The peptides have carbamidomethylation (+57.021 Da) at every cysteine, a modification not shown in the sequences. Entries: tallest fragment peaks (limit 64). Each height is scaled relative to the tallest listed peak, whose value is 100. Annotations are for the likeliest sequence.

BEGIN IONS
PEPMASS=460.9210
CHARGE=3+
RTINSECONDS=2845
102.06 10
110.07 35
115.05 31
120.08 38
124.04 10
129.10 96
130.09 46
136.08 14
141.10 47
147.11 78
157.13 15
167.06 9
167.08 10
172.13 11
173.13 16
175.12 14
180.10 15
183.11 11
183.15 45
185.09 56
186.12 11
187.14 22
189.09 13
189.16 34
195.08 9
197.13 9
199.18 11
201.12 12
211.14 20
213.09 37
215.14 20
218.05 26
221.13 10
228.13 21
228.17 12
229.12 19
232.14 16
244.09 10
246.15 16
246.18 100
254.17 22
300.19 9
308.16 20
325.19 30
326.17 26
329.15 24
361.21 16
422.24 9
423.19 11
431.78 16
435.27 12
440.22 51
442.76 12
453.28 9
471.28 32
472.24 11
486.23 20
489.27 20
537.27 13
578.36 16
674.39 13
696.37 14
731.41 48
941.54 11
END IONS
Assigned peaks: 147.11 (y1 +K); 246.18 (y2 +V); 361.21 (y3 +D); 489.27 (y4 +Q); 731.41 (y5 +K(+114.04)); 941.54 (y7 +PI); 471.28 (y7(2+)); 213.09 (b2 +DP); 326.17 (b3 +L); 440.22 (b4 +N); 537.27 (b5 +P); 129.10 (y1-H2O); 130.09 (y1-NH3); 228.17 (y2-H2O); 472.24 (y4-NH3); 195.08 (b2-H2O); 308.16 (b3-H2O); 423.19 (b4-NH3); 185.09 (a2); 325.19 (internal-PLN); 422.24 (internal-PLNP); 453.28 (internal-PIK(+114.04)); 486.23 (internal-K(+114.04)QD); 696.37 (internal-PIK(+114.04)QD)
Peptide call: DPLNPIK(+114.04)QDVK - secure, 99%
Modifications: a diglycine remnant of ubiquitin on K7; Precursor mass error: +0.2 ppm; Explained intensity: 52%; Cleavages seen: 9 of 10; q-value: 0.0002; Protein match: Inorganic pyrophosphatase (PPA1, Q15181); Protein positions: 64-74; Observed mass: 1379.741 Da

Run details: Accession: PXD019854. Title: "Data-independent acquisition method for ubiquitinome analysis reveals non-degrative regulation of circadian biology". organism=Homo sapiens. Conditions of this sample: strain: U2OS; material: cells; treatment: MG132 (proteasome inhibitor); dose: 10 µM; time: 4 h; medium: DMEM with 10% fetal bovine serum; extract: diGly (K-ε-GG) antibody enrichment; fraction: pool P1. The proteins had been digested by trypsin. MS/MS on Q Exactive, fragmentation by HCD.